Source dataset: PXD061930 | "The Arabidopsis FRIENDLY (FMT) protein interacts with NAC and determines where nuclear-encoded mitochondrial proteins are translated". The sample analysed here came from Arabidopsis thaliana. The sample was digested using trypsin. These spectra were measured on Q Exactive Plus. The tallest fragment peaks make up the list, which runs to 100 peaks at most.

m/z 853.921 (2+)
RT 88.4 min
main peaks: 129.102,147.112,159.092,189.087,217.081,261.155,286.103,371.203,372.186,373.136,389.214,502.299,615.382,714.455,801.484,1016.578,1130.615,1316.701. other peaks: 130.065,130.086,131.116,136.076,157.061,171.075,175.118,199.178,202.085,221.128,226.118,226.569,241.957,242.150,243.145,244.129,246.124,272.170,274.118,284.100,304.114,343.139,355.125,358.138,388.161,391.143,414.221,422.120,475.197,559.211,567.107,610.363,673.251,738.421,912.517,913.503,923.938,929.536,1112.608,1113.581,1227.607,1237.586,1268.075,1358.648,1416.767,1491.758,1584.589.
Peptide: SESSWNSQSVLLQNK
Estimated confidence: confident, 99%
Other candidates: none
PTMs: none; Share of listed intensity explained: 75%; Bond coverage: 13 of 14; Observed mass: 1705.827 Da
Annotated peaks: 147.112 [y1], 261.155 [y2], 389.214 [y3], 502.299 [y4], 615.382 [y5], 714.455 [y6], 801.484 [y7], 929.536 [y8], 1016.578 [y9], 1130.615 [y10], 1316.701 [y11], 217.081 [b2], 304.114 [b3], 391.143 [b4], 129.102 [y1-H2O], 130.086 [y1-NH3], 243.145 [y2-H2O], 244.129 [y2-NH3], 371.203 [y3-H2O], 372.186 [y3-NH3], 912.517 [y8-NH3], 1112.608 [y10-H2O], 1113.581 [y10-NH3], 286.103 [b3-H2O], 373.136 [b4-H2O], 559.211 [b5-H2O], 673.251 [b6-H2O], 189.087 [a2], 242.150 [int LQ], 246.124 [int SW-CO], 274.118 [int SW], 388.161 [int SWN], 159.092 [imm W]